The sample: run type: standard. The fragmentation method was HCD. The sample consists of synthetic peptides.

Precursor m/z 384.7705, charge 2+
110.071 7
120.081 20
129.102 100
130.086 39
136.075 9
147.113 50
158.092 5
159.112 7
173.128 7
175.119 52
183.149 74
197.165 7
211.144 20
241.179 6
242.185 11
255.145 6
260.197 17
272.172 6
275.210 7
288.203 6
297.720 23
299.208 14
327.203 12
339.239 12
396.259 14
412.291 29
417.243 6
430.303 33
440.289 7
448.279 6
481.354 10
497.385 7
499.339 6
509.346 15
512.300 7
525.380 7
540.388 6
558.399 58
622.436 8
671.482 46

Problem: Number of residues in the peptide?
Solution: Number of residues: 7.

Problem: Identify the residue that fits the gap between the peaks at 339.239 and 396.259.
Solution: Gap 57.020: glycine (G), residue mass 57.021.

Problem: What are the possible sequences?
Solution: PLKGILK (confidence 0.99)

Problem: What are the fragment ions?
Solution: y1 +K = 147.113, y2 +L = 260.197, y4 +GI = 430.303, y5 +K = 558.399, y6 +L = 671.482, b2 +PL = 211.144, b3 +K = 339.239, b4 +G = 396.259, b5 +I = 509.346, b6 +L = 622.436, y1-H2O = 129.102, y1-NH3 = 130.086, y2-H2O = 242.185, y4-H2O = 412.291, a2 = 183.149, a5 = 481.354, internal LKG = 299.208

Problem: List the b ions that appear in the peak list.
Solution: b2, b3, b4, b5 and b6.